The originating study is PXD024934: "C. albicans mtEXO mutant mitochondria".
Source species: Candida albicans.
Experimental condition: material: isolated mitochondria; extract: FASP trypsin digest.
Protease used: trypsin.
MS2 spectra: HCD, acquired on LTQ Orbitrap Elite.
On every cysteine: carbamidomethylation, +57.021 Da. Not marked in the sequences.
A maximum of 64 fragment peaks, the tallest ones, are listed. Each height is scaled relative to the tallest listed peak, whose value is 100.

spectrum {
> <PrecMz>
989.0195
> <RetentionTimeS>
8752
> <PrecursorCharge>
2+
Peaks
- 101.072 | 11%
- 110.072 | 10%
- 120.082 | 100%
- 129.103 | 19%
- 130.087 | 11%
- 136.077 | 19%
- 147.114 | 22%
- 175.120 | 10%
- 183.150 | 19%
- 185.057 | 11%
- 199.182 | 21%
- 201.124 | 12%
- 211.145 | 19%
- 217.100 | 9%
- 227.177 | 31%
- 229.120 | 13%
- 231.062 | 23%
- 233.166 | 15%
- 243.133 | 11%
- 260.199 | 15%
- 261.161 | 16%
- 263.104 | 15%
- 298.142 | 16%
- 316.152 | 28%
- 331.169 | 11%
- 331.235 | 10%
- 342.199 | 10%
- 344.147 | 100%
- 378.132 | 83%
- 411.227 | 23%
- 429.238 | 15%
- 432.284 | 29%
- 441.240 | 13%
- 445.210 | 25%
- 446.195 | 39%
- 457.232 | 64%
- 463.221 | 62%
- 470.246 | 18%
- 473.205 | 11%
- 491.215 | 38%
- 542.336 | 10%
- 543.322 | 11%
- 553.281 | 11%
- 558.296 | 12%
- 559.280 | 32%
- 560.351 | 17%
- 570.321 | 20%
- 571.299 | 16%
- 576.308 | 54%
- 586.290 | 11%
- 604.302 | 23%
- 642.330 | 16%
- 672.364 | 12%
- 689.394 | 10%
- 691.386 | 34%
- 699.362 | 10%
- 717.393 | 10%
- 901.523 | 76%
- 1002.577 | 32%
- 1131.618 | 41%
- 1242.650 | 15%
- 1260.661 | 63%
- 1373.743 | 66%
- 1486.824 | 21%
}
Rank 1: FN[Deamidated]DLLLEETPIMQTAIK, confident, 98%
Chemical formula: C89H145N19O29S; Calculated monoisotopic mass: 1976.0176 Da; Precursor error: +3.4 ppm; Matched intensity: 77%; Taxon: Candida albicans; Residues the ladder does not order: F1-N2, P10-I11, M12-Q13
Peak identities: imm Q (101.072) | imm F (120.082) | y(1)-H2O (129.103) | y(1)-NH3 (130.087) | y(1) (147.114) | int PI-CO (183.150) | int LL-CO (199.182) | int DL-CO (201.124) | int PI (211.145) | int LL (227.177) | int DL (229.120) | int N[Deamidated]D (231.062) | int LE (243.133) | y(2) (260.199) | b(2) (263.104) | y(3) (331.235) | int N[Deamidated]DL (344.147) | b(3) (378.132) | y(4) (432.284) | int ETPI (441.240) | int N[Deamidated]DLL (457.232) | a(4) (463.221) | int PIMQ (470.246) | b(4)-H2O (473.205) | b(4) (491.215) | y(5)-H2O (542.336) | y(5)-NH3 (543.322) | a(5) (576.308) | b(5)-H2O (586.290) | b(5) (604.302) | int PIMQTA (642.330) | a(6) (689.394) | y(6) (691.386) | b(6) (717.393) | y(8) (901.523) | y(9) (1002.577) | y(10) (1131.618) | y(11)-H2O (1242.650) | y(11) (1260.661) | y(12) (1373.743) | y(13) (1486.824)